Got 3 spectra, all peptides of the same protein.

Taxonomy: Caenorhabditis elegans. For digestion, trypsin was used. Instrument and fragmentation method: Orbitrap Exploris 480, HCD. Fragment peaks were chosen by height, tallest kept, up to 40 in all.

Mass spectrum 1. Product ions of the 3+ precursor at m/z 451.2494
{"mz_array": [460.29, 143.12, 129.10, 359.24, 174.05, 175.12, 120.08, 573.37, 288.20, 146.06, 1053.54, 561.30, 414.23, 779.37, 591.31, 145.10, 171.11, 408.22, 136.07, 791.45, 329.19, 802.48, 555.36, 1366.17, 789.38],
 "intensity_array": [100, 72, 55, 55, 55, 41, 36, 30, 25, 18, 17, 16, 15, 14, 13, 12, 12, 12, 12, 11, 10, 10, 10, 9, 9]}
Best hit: GIKDFW(+31.99)LTALR
ID confidence: high
Competing matches: nothing close
Ions assigned: {"imm(F)": 120.08, "a2": 143.12, "b2": 171.11, "y1": 175.12, "y2": 288.20, "y3": 359.24, "b4": 414.23, "y4": 460.29, "y5-H2O": 555.36, "b5": 561.30, "y5": 573.37, "y9++": 591.31, "b6": 779.37, "y6": 791.45, "y8": 1053.54}

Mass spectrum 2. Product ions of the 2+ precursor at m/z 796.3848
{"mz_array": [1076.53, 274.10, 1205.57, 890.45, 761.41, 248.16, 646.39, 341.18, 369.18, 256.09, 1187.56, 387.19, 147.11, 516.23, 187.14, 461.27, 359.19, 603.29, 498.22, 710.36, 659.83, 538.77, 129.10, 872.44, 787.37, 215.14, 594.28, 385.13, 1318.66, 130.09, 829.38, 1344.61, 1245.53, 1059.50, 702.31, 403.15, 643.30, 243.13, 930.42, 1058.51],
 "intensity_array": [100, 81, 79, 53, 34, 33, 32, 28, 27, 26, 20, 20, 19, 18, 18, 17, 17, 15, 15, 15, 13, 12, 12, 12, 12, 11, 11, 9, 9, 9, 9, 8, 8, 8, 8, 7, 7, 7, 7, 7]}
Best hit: GDTIEWEDGKNVTK
ID confidence: very high
Competing matches: nothing close
Ions assigned: {"y1-H2O": 129.10, "y1-NH3": 130.09, "y1": 147.11, "int TI-CO": 187.14, "int TI": 215.14, "int IE": 243.13, "y2": 248.16, "b3-H2O": 256.09, "b3": 274.10, "a4": 359.19, "b4-H2O": 369.18, "b4": 387.19, "y4": 461.27, "b5-H2O": 498.22, "b5": 516.23, "y9++": 538.77, "y10-H2O++": 594.28, "y10++": 603.29, "y6": 646.39, "y11++": 659.83, "b6": 702.31, "y12++": 710.36, "y7": 761.41, "parent-H2O++": 787.37, "y8-H2O": 872.44, "y8": 890.45, "y9-H2O": 1058.51, "y9-NH3": 1059.50, "y9": 1076.53, "y10-H2O": 1187.56, "y10": 1205.57, "b11": 1245.53, "y11": 1318.66, "b12": 1344.61}

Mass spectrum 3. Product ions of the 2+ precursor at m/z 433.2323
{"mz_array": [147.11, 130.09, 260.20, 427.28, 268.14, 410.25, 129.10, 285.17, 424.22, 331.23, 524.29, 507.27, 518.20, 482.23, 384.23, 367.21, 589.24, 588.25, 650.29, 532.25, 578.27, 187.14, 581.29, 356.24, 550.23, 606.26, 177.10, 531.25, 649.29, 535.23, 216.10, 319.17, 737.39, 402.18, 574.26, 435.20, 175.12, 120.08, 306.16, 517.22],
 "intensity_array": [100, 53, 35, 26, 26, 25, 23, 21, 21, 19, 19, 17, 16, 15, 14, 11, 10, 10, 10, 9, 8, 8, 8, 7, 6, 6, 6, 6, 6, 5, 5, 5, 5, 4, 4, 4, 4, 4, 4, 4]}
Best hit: QRVC(+47.98)ALK
ID confidence: high
Competing matches: nothing close
Ions assigned: {"y1-H2O": 129.10, "y1-NH3": 130.09, "y1": 147.11, "y2": 260.20, "b2-NH3": 268.14, "b2": 285.17, "y3": 331.23, "a3": 356.24, "b3-NH3": 367.21, "b3": 384.23, "parent-H2O++": 424.22, "y4": 482.23, "b4-H2O": 517.22, "b4-NH3": 518.20, "b4": 535.23, "a5": 578.27, "y5": 581.29, "b5-H2O": 588.25, "b5-NH3": 589.24, "b5": 606.26, "y6": 737.39}

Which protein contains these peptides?
Nucleosome assembly protein 1-like 1 (nap-1, Q19007).

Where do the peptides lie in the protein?
QRVCALK (28-34), GIKDFWLTALR (112-122), GDTIEWEDGKNVTK (201-214).

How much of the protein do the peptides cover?
10%, that is 32 of 316 residues.